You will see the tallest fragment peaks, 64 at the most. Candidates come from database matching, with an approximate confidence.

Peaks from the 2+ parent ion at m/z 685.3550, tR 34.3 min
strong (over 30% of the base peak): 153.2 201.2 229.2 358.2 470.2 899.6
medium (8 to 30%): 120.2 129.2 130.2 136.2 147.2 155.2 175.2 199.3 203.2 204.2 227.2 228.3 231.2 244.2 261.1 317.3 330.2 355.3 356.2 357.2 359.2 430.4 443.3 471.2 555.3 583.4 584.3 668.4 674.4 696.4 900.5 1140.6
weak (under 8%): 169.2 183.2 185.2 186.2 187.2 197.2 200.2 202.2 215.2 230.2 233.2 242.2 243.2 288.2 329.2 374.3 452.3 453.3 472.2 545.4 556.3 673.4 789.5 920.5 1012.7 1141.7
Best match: PMEIPEQDILGK
Probability: 99%
Modifications: none | Molecular formula: C60H100N14O20S | Calculated monoisotopic mass: 1368.6959 Da | Mass error: -0.3 ppm | Organism: Apis mellifera | Order not fixed by the main ion series: P1-M2, P5-E6
Peak labels: 147.2 y(1); 204.2 y(2); 317.3 y(3); 430.4 y(4); 545.4 y(5); 673.4 y(6); 899.6 y(8); 1012.7 y(9); 229.2 b(2); 358.2 b(3); 129.2 y(1)-H2O; 186.2 y(2)-H2O; 201.2 a(2); 330.2 a(3); 443.3 a(4); 359.2 b(3) isotope; 900.5 y(8) isotope

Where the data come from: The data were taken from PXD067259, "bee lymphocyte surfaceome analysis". Organism of origin: Apis mellifera. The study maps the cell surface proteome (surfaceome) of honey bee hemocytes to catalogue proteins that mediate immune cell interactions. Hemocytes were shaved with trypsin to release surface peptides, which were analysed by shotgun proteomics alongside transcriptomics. Sample details: material: hemocytes; extract: cell-surface tryptic shaving peptides. Digested with trypsin. Acquisition: HCD on Orbitrap Exploris 240. Fragment masses are of low resolution, good to about 0.5 m/z.